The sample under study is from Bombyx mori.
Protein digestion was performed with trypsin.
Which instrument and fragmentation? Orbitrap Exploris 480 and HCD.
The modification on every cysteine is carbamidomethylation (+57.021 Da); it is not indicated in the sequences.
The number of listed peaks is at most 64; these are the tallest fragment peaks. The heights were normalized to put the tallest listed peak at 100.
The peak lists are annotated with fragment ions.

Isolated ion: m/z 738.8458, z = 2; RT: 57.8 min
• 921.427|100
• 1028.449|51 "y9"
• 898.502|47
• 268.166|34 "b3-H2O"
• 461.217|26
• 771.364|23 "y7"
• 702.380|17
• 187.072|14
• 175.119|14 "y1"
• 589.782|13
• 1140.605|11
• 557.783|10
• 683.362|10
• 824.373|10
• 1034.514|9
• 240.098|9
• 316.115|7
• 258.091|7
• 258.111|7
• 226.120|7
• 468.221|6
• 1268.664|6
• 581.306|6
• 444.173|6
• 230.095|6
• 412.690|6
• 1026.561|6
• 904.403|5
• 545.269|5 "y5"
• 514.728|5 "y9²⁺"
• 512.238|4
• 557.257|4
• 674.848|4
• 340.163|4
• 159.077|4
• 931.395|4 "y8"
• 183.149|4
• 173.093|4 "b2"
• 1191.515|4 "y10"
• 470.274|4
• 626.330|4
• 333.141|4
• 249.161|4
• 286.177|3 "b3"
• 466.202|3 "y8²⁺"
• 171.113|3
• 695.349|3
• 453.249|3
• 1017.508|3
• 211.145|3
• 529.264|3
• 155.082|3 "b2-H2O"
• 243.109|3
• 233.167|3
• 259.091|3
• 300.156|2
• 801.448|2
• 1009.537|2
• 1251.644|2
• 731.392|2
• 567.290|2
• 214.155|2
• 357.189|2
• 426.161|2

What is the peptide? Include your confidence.
ATLYPCPESPADR
How sure: near certain, 99%
Probable co-eluting peptide: GEEQLPPCGSTFR, 2+, precursor 739.34. Ions: b2 (187.072) | b3 (316.115) | b4 (444.173) | b5 (557.257) | y5 (567.290) | y7 (824.373) | y8 (921.427) | y9 (1034.514)